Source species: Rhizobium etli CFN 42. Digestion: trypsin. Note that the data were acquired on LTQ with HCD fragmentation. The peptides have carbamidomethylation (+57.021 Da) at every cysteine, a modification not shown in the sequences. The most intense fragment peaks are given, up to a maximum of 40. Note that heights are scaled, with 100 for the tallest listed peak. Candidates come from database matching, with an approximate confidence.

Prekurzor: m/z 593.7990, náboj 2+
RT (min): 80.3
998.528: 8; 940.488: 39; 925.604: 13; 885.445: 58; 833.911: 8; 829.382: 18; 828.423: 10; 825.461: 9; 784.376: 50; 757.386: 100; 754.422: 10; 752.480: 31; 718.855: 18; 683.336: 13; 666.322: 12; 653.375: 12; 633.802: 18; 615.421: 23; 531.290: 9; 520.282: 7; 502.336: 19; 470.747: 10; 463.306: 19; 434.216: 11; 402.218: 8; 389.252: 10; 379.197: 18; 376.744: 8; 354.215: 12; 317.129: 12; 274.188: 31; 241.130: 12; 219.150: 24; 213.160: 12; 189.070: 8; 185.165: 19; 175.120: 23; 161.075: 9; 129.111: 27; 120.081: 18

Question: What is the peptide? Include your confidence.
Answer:
1. GMIGAPEAADVR (99%)

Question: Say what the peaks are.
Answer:
a2+ 161.08
y1+ 175.12
b2+ 189.07
y2+ 274.19
y7++ 379.20
y9-H2O++ 434.22
y5+ 531.29
y7+ 757.39
y8+ 828.42
y9+ 885.45
y10+ 998.53